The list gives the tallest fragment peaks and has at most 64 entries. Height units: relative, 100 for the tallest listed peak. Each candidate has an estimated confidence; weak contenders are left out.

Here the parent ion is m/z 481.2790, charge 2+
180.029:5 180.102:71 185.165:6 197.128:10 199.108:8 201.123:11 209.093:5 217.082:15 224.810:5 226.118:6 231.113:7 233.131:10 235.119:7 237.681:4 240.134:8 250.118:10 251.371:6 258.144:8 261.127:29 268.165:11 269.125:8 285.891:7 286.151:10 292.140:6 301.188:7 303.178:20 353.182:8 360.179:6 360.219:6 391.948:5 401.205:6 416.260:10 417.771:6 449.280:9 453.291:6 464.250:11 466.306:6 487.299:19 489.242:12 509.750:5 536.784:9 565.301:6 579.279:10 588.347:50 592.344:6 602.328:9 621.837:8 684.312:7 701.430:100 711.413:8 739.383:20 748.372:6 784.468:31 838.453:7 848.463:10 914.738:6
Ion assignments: {"303.178": "y2 +QR", "416.260": "y3 +I", "487.299": "y4 +A", "588.347": "y5 +T", "701.430": "y6 +L", "848.463": "y7 +M[Oxidation]", "261.127": "b2 +IM[Oxidation]", "286.151": "y2-NH3", "784.468": "y7-CH4SO", "197.128": "b2-CH4SO", "233.131": "a2", "449.280": "p-CH4SO++"}
Match: IM[Oxidation]LTAIQR
P(correct): 99%
Mods: oxidation on M2 | Precursor mass error: +0.8 ppm | Cleavages seen: 6 of 7 | Protein: Ribonuclease Y (rny, Q8KEF5) | Position in protein: 197-204 | Precursor neutral mass: 960.543 Da | Residues whose order the peaks leave open: Q7-R8

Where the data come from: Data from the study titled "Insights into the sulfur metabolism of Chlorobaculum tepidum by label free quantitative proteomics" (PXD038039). The sample was prepared from Chlorobaculum tepidum TLS. The sample: material: whole cell lysate; time: 40 hours post incubation. Proteolytic enzyme: trypsin. The spectra were recorded with HCD fragmentation.